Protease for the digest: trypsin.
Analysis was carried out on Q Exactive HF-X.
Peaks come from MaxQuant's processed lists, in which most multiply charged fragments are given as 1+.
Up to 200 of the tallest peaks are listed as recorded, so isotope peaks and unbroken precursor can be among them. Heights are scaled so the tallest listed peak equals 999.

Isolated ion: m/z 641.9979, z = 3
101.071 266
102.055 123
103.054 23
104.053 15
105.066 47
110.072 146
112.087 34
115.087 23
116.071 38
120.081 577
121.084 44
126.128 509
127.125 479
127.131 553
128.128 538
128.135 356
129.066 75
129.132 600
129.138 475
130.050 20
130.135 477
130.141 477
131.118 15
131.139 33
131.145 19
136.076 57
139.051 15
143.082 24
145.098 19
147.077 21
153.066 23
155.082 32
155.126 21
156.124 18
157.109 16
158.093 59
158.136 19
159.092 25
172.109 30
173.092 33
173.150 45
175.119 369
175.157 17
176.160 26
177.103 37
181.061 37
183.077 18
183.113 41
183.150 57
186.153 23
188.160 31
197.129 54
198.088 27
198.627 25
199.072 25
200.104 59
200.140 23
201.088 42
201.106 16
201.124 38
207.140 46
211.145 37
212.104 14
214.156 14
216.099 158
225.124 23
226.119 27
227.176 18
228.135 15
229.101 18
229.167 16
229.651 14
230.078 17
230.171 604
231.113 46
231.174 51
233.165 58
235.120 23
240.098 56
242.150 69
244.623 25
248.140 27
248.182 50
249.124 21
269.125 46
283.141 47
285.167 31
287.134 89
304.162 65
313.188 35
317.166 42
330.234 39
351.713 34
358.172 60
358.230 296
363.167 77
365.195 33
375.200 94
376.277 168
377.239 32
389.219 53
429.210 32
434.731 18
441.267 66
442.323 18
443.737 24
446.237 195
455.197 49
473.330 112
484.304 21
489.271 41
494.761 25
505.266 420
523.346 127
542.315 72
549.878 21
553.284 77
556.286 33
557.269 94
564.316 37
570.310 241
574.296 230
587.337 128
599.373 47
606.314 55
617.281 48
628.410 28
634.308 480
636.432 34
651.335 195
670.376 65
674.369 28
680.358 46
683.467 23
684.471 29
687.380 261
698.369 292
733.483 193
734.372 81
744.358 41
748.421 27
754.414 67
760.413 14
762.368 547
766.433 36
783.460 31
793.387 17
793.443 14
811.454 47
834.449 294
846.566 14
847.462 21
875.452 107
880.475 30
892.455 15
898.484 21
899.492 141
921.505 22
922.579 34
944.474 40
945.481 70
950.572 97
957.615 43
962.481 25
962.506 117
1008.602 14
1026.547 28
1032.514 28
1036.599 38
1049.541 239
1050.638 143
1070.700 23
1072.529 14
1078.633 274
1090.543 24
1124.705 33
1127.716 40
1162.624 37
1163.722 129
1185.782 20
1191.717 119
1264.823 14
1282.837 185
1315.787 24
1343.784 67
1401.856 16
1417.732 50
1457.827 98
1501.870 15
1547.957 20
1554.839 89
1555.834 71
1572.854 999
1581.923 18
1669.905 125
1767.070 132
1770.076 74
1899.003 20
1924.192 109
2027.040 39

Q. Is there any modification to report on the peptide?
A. Yes; a TMT 6/10/11-plex tag on the N-terminus and oxidation on M2.

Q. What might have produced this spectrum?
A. (+229.16)-QM(+15.99)EQISQFLQAAER
Conf.: confident, 99%
Runners-up: none close

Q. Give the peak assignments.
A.
175.119 → y1
304.162 → y2
375.200 → y3
446.237 → y4
574.296 → y5
687.380 → y6
834.449 → y7
962.506 → y8
1049.541 → y9
1162.624 → y10
358.230 → b1
505.266 → b2
634.308 → b3
762.368 → b4
875.452 → b5
962.481 → b6
1090.543 → b7
157.109 → y1-18
158.093 → y1-17
287.134 → y2-17
358.172 → y3-17
429.210 → y4-17
556.286 → y5-18
557.269 → y5-17
945.481 → y8-17
1032.514 → y9-17
441.267 → b2-64
570.310 → b3-64
617.281 → b3-17
698.369 → b4-64
744.358 → b4-18
811.454 → b5-64
898.484 → b6-64
944.474 → b6-18
1026.547 → b7-64
1072.529 → b7-18
330.234 → a1
606.314 → a3
734.372 → a4
847.462 → a5
313.188 → internal LQA
363.167 → internal SQF
389.219 → internal QFL
101.071 → Imm-Q
102.055 → Imm-E
104.053 → Imm-M
112.087 → Imm-R-17
120.081 → Imm-F
230.171 → tag ion
126.128 → reporter
127.125 → reporter
127.131 → reporter
128.128 → reporter
128.135 → reporter
129.132 → reporter
129.138 → reporter
130.135 → reporter
130.141 → reporter
131.139 → reporter
131.145 → reporter
121.084 → Imm-F M+1
231.174 → tag ion M+1

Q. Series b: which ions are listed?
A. b1, b2, b3, b4, b5, b6 and b7.